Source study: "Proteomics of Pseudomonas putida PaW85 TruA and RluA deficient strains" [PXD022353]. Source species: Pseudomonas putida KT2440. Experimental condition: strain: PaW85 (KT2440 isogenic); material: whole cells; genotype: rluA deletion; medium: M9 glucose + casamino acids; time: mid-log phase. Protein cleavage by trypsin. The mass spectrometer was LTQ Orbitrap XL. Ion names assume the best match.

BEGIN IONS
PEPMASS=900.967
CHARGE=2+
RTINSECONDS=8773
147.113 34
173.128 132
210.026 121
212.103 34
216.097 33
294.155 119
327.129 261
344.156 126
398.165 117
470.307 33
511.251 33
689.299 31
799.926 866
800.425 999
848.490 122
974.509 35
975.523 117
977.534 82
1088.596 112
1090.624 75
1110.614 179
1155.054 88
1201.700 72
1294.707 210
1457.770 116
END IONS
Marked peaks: 147.113 (y1), 848.490 (y7), 977.534 (y8), 1090.624 (y9), 1294.707 (y11), 1457.770 (y12), 216.097 (b2), 344.156 (b3), 327.129 (b3-NH3)
Proposed sequence: TNQYGFLESPYRVVK
Confidence in the match: high, 99%
Modifications: none; Elemental formula: C83H125N21O24; Bond coverage: 7 of 14; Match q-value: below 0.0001; Species: Pseudomonas putida; Measured neutral mass: 1799.919 Da; Stretches of unproven order: T1-N2, G5-F6, S9-V14